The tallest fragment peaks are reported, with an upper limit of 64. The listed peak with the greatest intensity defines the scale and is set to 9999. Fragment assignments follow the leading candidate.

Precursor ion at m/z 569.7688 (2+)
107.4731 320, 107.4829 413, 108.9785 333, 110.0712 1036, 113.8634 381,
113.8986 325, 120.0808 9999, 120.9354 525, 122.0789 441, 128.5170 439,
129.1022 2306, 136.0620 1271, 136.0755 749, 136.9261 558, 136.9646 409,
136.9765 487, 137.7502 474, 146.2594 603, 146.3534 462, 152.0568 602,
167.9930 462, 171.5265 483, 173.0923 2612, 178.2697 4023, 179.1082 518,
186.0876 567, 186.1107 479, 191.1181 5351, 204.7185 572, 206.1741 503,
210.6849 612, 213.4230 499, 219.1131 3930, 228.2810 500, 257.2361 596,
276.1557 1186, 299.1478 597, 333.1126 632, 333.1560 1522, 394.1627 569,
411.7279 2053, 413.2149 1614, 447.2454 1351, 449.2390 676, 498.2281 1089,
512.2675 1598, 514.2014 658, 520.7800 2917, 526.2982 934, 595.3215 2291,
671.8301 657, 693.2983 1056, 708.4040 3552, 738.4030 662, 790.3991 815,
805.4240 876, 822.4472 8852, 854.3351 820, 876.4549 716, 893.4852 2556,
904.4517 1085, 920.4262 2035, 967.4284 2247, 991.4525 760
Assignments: 276.1557 = y2 +EK; 413.2149 = y3 +H; 526.2982 = y4 +L; 693.2983 = y5 +S[+79.9663]; 920.4262 = y7 +NL; 219.1131 = b2 +FA; 333.1560 = b3 +N; 129.1022 = y1-H2O; 595.3215 = y5-H3PO4; 708.4040 = y6-H3PO4; 822.4472 = y7-H3PO4; 411.7279 = y7-H3PO4++; 893.4852 = y8-H3PO4; 447.2454 = y8-H3PO4++; 191.1181 = a2; 520.7800 = precursor-H3PO4++; 186.0876 = internal AN; 110.0712 = imm(H); 120.0808 = imm(F)
Putative IDs:
1) FANLS[+79.9663]LHEK (confidence 0.99)
PTMs: phosphorylation on S5
Calculated mass: 1137.5220 Da
Precursor mass error: +0.9 ppm
Backbone bonds with an ion: 6 of 8
Residues the ladder does not order: F1-A2, E8-K9

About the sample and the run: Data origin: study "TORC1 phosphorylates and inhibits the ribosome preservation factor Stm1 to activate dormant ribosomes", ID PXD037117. The study covers Saccharomyces cerevisiae and Homo sapiens. Recorded for this sample: extract: phosphopeptides (Fe(III)-IMAC enrichment). Acquired on Orbitrap Fusion Lumos.